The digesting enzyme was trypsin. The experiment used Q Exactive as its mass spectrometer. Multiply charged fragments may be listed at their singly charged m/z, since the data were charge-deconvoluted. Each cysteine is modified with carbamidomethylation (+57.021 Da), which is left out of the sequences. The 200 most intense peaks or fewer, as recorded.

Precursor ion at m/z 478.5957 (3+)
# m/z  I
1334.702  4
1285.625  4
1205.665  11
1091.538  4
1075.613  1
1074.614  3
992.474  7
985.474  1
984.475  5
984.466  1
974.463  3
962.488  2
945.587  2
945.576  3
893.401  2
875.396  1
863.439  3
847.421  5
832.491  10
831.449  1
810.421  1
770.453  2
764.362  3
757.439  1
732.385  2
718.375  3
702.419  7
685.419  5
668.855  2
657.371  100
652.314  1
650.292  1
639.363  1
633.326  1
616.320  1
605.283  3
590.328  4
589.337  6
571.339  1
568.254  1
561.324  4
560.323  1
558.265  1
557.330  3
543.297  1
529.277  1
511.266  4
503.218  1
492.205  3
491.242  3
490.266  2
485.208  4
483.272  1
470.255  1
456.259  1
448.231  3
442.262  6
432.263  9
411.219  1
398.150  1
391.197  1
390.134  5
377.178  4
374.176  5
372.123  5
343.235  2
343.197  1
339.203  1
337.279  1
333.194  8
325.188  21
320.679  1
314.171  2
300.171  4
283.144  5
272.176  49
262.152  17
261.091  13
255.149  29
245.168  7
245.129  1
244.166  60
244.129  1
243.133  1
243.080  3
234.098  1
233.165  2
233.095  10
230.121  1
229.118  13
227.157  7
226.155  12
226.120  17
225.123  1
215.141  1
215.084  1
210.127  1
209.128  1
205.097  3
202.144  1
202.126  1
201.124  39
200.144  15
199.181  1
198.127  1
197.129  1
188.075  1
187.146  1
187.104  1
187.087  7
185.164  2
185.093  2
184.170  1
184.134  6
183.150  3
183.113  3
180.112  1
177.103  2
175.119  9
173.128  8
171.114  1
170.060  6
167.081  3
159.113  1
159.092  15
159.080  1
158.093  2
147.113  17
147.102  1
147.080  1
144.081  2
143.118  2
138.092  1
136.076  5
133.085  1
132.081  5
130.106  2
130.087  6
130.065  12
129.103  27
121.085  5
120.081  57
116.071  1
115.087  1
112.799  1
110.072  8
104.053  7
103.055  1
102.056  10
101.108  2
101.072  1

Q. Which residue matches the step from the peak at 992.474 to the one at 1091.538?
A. That is a gap of 99.064, so it matches valine (V) (residue mass 99.068).

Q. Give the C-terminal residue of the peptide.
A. Lysine [K].

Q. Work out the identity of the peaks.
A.
- y1+, 147.113
- y2+, 244.166
- y3+, 343.235
- y5+, 557.330
- y6+, 685.419
- y7+, 832.491
- y8+, 945.576
- y9+, 1074.614
- y10+, 1205.665
- y11+, 1334.702
- b2+, 229.118
- b8+, 992.474
- b9+, 1091.538
- y1-H2O+, 129.103
- y1-NH3+, 130.087
- y2-H2O+, 226.155
- b8-H2O+, 974.463
- a2+, 201.124
- DVV internal, 314.171
- KDV internal, 343.197
- EME-H2O internal, 372.123
- MEL internal, 374.176
- EME internal, 390.134
- FKD internal, 391.197
- FKDV internal, 490.266
- EMEL internal, 503.218
- imm K, 101.108
- imm E, 102.056
- imm M, 104.053
- imm F, 120.081
- imm F isotope, 121.085
- y1-H2O+ isotope, 130.106
- a2+ isotope, 202.126
- b2+ isotope, 230.121
- y2+ isotope, 245.168
- y9+ isotope, 1075.613

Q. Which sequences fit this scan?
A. VEMELFKDVVPK
Estimated confidence: confident, 99%

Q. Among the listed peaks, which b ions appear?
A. b2, b8 and b9.

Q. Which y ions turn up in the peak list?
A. y1, y2, y3, y5, y6, y7, y8, y9, y10 and y11.

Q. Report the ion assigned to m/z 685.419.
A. The peak at m/z 685.419 is the ion y6+, which here means the last 6 residues (KDVVPK), charge 1+.